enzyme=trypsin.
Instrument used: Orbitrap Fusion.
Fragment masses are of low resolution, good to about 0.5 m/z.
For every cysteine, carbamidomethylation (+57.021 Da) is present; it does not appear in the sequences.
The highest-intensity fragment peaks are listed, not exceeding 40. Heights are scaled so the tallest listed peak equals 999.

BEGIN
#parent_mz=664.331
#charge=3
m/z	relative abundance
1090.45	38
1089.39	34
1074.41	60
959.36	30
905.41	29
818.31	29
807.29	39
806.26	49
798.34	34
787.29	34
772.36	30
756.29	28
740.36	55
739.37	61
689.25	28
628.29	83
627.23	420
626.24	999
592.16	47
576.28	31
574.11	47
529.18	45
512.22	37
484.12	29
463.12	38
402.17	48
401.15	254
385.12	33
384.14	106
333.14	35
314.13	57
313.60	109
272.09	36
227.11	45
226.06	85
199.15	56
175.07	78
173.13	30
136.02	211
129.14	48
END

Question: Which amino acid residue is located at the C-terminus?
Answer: R, arginine.

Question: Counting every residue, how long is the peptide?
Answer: A total of 17 residues.

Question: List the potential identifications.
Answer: ILSLM[Oxidation]DEVDGYIPQPER
How sure: 0.99

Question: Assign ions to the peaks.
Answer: 175.07: y1+, 401.15: y3+, 529.18: y4+, 626.24: y5+, 313.60: y5++, 739.37: y6+, 959.36: y8+, 1074.41: y9+, 227.11: b2+, 314.13: b3+, 689.25: b6+, 818.31: b7+, 1089.39: b10+, 384.14: y3-NH3+, 512.22: y4-NH3+, 199.15: a2+, 136.02: immonium Y, 385.12: y3-NH3+ 13C, 402.17: y3+ 13C, 627.23: y5+ 13C